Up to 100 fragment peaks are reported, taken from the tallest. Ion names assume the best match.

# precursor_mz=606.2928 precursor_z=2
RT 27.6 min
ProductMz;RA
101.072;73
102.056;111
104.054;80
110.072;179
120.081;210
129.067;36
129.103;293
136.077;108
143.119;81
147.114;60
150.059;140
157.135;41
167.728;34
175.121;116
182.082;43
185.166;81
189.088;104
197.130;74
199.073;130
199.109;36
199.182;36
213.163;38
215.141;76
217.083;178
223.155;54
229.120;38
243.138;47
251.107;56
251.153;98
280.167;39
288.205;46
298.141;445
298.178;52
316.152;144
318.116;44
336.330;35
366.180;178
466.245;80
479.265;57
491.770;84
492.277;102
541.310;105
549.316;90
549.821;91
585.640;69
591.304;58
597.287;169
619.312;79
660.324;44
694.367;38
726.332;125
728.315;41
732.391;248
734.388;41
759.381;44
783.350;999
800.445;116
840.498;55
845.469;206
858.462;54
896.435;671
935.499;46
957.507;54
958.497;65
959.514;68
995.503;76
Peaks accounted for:
- y1+ +R, 175.12
- y3+ +YQ, 466.25
- y4+ +M, 597.29
- y5+ +E, 726.33
- y6+ +G, 783.35
- y7+ +L, 896.44
- y8+ +V, 995.50
- b2+ +DT, 217.08
- b3+ +V, 316.15
- b2-H2O+, 199.07
- b3-H2O+, 298.14
- a2+, 189.09
- internal-VL-CO, 185.17
- internal-VL, 213.16
- internal-GEM, 318.12
- imm Q, 101.07
- imm E, 102.06
- imm M, 104.05
- imm Y, 136.08
Peptide: DTVLGEMYQR 99%
Modified residues: none
Molecular formula: C51H82N14O18S
Calculated mass: 1210.5652 Da
Explained intensity: 50%
Bond coverage: 7 of 9
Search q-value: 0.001
Measured neutral mass: 1210.571 Da
Order taken from the database: D1-T2, Y8-Q9
Looks chimeric with: DLHIISDELR, charge 2, m/z 605.83; its peaks: b2+ 229.12, y2+ 288.21, b3+ 366.18, b4+ 479.27, y5+ 619.31, y6+ 732.39

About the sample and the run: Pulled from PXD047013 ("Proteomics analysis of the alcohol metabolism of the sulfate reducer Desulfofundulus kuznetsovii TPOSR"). Taxonomy: Desulfofundulus sp. TPOSR. The sample: strain: TPOSR (DSM 110707); genome: GCF_011393055.1; material: cells; treatment: methanol (20 mM) as electron donor; time: mid-exponential phase. Enzyme: trypsin. Measured on Orbitrap Exploris 480 (HCD).